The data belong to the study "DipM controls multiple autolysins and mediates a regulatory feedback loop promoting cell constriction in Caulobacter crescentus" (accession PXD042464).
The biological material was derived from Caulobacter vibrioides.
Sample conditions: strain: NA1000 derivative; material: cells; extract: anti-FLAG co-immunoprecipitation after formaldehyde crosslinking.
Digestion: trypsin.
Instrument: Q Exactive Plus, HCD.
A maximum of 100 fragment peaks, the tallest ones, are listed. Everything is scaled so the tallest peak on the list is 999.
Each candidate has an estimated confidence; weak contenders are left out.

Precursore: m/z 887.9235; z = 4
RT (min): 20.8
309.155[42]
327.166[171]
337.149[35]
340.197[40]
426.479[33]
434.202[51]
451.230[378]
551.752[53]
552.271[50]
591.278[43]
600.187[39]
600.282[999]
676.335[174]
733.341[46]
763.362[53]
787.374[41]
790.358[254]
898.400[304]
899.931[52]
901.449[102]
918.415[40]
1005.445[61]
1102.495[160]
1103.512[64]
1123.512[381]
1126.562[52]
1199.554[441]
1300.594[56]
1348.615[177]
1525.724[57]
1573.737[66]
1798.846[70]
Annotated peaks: y7 at 733.34 | y8 +G at 790.36 | y9 +Q at 918.42 | y10 +S at 1005.45 | y11 +P at 1102.50 | y11(2+) at 551.75 | y12 +P at 1199.55 | y12(2+) at 600.28 | y13 +T at 1300.59 | y15 +PQ at 1525.72 | y15(2+) at 763.36 | b8 at 898.40 | b10 +PQ at 1123.51 | b12 +PQ at 1348.62 | b14 +PQ at 1573.74 | b14(2+) at 787.37 | b16 +PQ at 1798.85 | b16(2+) at 899.93 | y12-H2O(2+) at 591.28 | int(PQT-H2O) at 309.16 | int(PQT) at 327.17 | int(QPQP) at 451.23
Best match: GDDRPQTQPQPQPQPQPQPQTPPSQGGGSGWNR, probable, 90%
PTMs: none
Elemental formula: C149H226N50O52
Calculated monoisotopic mass: 3547.6577 Da
Precursor error: +2.0 ppm
Bonds covered: 13 of 32
Source protein: Nickel/cobalt transporter regulator (CCNA_02205, A0A0H3C9T6)
Location: 131-163
Taxon: Caulobacter vibrioides
Order not fixed by the main ion series: G1-Q8, P9-Q10, P11-Q12, P13-Q14, P15-Q16, P17-Q18, P19-Q20, G27-R33